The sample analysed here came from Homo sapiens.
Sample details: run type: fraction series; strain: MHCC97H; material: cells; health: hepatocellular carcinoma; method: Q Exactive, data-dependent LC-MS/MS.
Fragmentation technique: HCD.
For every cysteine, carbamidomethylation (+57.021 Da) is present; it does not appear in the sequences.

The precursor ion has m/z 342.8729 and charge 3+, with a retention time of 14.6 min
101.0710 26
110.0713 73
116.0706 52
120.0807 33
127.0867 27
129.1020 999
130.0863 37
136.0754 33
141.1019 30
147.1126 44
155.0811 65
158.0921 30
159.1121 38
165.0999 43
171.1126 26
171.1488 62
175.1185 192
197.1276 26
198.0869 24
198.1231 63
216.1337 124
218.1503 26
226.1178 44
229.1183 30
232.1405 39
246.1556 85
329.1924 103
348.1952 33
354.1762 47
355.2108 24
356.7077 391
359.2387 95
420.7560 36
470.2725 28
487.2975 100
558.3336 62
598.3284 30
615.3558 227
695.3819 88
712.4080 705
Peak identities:
m/z 175.1185: y1
m/z 246.1556: y2
m/z 359.2387: y3
m/z 487.2975: y4
m/z 558.3336: y5
m/z 615.3558: y6
m/z 712.4080: y7
m/z 356.7077: y7++
m/z 420.7560: y8++
m/z 158.0921: y1-NH3
m/z 470.2725: y4-NH3
m/z 598.3284: y6-NH3
m/z 695.3819: y7-NH3
m/z 348.1952: y7-NH3++
m/z 159.1121: a2
m/z 127.0867: internal PG-CO
m/z 155.0811: internal PG
m/z 198.1231: internal SK-H2O
m/z 216.1337: internal SK
m/z 226.1178: internal PGA
m/z 354.1762: internal PGAQ
m/z 101.0710: imm(Q)
Call: VSKPGAQLAR (very high)
Modifications: none
Formula: C44H79N15O13
Error: -1.3 ppm
Organism: Homo sapiens
Observed mass: 1025.597 Da
Residues the ladder does not order: V1-S2